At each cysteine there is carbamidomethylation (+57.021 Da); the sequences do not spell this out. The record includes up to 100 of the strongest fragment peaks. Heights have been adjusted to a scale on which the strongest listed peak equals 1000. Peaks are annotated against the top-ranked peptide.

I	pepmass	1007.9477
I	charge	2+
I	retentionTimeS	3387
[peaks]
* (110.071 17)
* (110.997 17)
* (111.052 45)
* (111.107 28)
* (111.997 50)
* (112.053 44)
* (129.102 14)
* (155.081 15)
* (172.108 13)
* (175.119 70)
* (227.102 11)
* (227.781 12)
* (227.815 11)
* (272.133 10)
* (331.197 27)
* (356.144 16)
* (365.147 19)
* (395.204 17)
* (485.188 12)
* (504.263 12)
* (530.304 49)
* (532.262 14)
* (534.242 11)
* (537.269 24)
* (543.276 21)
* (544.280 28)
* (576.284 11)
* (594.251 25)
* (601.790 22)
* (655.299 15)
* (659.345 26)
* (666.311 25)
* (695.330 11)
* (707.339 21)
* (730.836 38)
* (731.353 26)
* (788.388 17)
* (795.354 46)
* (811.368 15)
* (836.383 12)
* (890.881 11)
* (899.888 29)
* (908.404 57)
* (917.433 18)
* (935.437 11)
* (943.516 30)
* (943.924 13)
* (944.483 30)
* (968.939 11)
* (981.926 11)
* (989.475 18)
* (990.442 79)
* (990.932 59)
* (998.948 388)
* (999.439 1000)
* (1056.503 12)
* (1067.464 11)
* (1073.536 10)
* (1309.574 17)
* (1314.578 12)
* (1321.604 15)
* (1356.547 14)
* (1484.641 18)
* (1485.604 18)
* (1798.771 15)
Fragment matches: a2 172.108; y1 175.119; internal PE 227.102; y2-NH3 272.133; internal PEE 356.144; internal PEEE 485.188; y4 530.304; y8++ 537.269; y9++ 601.790; y5 659.345; y10++ 666.311; y11++ 730.836; y6 788.388; y12++ 795.354; y14-NH3++ 899.888; y14++ 908.404; y7 917.433; y15++ 943.924; precursor-H2O++ 998.948; precursor-NH3++ 999.439; y8-NH3 1056.503; y8 1073.536; y10-NH3 1314.578; b11 1356.547; b12 1485.604; y14-NH3 1798.771
Sequences that fit:
- QAPEEEEEREEEQLNR (prob. 99%)
Modifications: none | Elemental formula: C80H127N25O36 | Precursor error: -3.3 ppm | Bond coverage: 12 of 15 | Protein match: pre-rRNA 2'-O-ribose RNA methyltransferase FTSJ3 (Ftsj3, Q9DBE9) | Species: Mus musculus | Order not fixed by the main ion series: P3-E4, Q13-N15

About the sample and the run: Sample organism: Mus musculus. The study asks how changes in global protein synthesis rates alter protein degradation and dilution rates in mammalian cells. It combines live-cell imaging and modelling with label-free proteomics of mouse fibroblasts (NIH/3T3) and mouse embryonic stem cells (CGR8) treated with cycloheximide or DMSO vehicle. The sample was digested using trypsin. Instrument and fragmentation method: Orbitrap Exploris 480, HCD.